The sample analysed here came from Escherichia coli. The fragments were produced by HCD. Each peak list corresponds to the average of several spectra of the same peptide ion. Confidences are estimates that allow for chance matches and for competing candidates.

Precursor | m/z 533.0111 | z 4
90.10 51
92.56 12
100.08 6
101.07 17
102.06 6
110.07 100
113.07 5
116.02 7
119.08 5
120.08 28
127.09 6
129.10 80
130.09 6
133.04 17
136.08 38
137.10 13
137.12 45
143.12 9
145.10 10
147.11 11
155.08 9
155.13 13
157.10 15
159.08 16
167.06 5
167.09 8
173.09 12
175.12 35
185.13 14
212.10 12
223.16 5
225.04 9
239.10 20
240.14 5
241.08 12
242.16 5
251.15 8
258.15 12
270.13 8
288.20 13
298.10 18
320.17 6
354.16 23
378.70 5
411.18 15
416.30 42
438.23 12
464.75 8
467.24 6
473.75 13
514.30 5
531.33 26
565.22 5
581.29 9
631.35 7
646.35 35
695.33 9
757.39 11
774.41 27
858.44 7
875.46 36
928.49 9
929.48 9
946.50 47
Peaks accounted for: 175.12 (y1); 288.20 (y2); 416.30 (y3); 531.33 (y4); 646.35 (y5); 774.41 (y6); 875.46 (y7); 438.23 (y7^2); 946.50 (y8); 473.75 (y8^2); 354.16 (b3); 467.24 (b4); 581.29 (b5); 695.33 (b6); 514.30 (y4-NH3); 757.39 (y6-NH3); 378.70 (y6-H2O^2); 858.44 (y7-NH3); 928.49 (y8-H2O); 929.48 (y8-NH3); 464.75 (y8-H2O^2); 129.10 (int. GV-CO); 145.10 (int. AT-CO); 155.08 (int. AT-H2O); 157.10 (int. GV); 159.08 (int. TG); 173.09 (int. AT); 223.16 (int. HL-CO); 240.14 (int. TGV-H2O); 241.08 (int. CH); 251.15 (int. HL); 258.15 (int. TGV); 101.07 (Q immonium); 110.07 (H immonium); 133.04 (C(cam) immonium)
Matches:
#1 ICHLNNC[Carbamidomethyl]ATGVATQDDKLR (99%)
PTMs: carbamidomethylation on C7
Formula: C86H145N29O30S2
Monoisotopic mass: 2128.0154 Da
Share of listed intensity explained: 64%
Bonds covered: 12 of 18
Species: Escherichia coli
Order not fixed by the main ion series: I1-H3, C7-V11